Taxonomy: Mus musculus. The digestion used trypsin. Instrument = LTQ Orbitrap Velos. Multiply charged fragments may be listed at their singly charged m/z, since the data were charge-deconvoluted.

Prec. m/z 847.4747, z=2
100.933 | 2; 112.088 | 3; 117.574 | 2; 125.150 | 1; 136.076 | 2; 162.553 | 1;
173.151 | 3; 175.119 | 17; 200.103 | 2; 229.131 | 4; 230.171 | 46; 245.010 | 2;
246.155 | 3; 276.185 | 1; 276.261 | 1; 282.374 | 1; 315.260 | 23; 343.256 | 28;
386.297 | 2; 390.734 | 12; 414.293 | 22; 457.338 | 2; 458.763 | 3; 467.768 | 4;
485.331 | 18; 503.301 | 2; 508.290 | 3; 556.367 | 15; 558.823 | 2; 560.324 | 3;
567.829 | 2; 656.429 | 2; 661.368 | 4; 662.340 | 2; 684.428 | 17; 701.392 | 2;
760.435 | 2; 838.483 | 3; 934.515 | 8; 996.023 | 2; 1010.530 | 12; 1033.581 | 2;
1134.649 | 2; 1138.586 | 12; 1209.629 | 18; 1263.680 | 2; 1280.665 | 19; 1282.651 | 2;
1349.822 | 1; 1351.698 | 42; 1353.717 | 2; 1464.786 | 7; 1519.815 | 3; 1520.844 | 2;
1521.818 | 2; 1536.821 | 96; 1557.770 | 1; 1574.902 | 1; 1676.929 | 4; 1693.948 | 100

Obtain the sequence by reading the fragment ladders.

The precursor at m/z 847.4747, charge 2+, has a neutral mass of 1692.935 Da.

Take water plus a proton (19.018) as the start and read the y series from the C-terminus:
y1 175.119: +156.101 = R
y2 246.155: +71.036 = A
y 503.301: +257.146 = a gap, perhaps R + T
y 560.324: +57.023 = G
y 661.368: +101.044 = T
y 760.435: +99.067 = V
y 1010.530: +250.095 = a gap, perhaps S + Y
y 1138.586: +128.056 = Q
y 1209.629: +71.043 = A
y 1280.665: +71.036 = A
y 1351.698: +71.033 = A
Step from the final y ion to the whole peptide (MH+): 342.24 = L/I with the terminal +229.16

The b series is read from the N-terminus and starts from a proton (1.007):
b1 343.256: +342.249 = L/I with the terminal +229.16
b2 414.293: +71.037 = A
b3 485.331: +71.038 = A
b4 556.367: +71.036 = A
b5 684.428: +128.061 = Q
b7 934.515: +250.087 = a gap, perhaps S + Y
b8 1033.581: +99.066 = V

The steps fix [TMT6plex]-LAAAQ(250.087 Da)VTG(257.146 Da)AR, where a mass stands for residues that they leave open. Any L could be I.

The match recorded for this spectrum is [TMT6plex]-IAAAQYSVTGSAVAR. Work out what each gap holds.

250.087 Da is YS, whose residues add up to 250.095.
257.146 Da is SAV, whose residues add up to 257.138.
Total: 1692.936 Da calculated, 1692.935 Da from the precursor.

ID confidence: 99%
Peak labels:
- y1, 175.119
- y2, 246.155
- y5, 503.301
- y6, 560.324
- y7, 661.368
- y8, 760.435
- y10, 1010.530
- y11, 1138.586
- y12, 1209.629
- y13, 1280.665
- y14, 1351.698
- b1, 343.256
- b2, 414.293
- b3, 485.331
- b4, 556.367
- b5, 684.428
- b7, 934.515
- b8, 1033.581
- b9, 1134.649
- y2-NH3, 229.131
- a1, 315.260
- a2, 386.297
- a3, 457.338
- a5, 656.429
- p-H2O²⁺, 838.483
- p, 1693.948
- internal-AQ, 200.103
- immonium R-NH3, 112.088
- immonium Y, 136.076
- intact tag, 230.171